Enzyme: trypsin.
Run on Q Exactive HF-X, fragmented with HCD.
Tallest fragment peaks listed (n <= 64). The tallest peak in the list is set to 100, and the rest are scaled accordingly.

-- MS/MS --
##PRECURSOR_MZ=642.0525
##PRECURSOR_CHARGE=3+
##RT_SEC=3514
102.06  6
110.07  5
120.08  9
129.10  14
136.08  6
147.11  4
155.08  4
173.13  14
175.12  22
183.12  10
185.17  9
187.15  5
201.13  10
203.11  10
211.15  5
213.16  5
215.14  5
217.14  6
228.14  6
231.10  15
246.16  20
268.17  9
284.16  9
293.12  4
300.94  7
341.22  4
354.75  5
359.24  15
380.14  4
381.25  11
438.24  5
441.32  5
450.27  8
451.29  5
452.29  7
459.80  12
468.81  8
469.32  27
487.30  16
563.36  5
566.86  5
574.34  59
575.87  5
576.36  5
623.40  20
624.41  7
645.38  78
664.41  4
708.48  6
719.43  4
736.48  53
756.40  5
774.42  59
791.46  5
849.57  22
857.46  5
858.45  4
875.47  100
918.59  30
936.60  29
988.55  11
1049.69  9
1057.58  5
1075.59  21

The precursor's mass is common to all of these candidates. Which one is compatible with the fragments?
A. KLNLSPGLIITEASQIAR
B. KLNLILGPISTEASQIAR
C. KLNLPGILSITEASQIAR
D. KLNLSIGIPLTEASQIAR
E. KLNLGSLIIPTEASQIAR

C

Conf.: 99%
Peak annotations:
* 175.12 = y1
* 246.16 = y2
* 359.24 = y3
* 487.30 = y4
* 574.34 = y5
* 645.38 = y6
* 774.42 = y7
* 875.47 = y8
* 438.24 = y8++
* 988.55 = y9
* 1075.59 = y10
* 469.32 = b4
* 623.40 = b6
* 736.48 = b7
* 849.57 = b8
* 936.60 = b9
* 468.81 = b9++
* 1049.69 = b10
* 575.87 = b11++
* 719.43 = b14++
* 756.40 = y7-H2O
* 857.46 = y8-H2O
* 858.45 = y8-NH3
* 1057.58 = y10-H2O
* 452.29 = b4-NH3
* 918.59 = b9-H2O
* 459.80 = b9-H2O++
* 566.86 = b11-H2O++
* 441.32 = a4
* 708.48 = a7
* 155.08 = int(PG)
* 173.13 = int(LS-CO)
* 183.12 = int(LS-H2O)
* 187.15 = int(IT-CO)
* 201.13 = int(LS)
* 203.11 = int(TE-CO)
* 211.15 = int(LP)
* 215.14 = int(IT)
* 228.14 = int(LN)
* 231.10 = int(TE)
* 268.17 = int(LPG)
* 341.22 = int(LNL)
* 381.25 = int(LPGI)
* 102.06 = imm(E)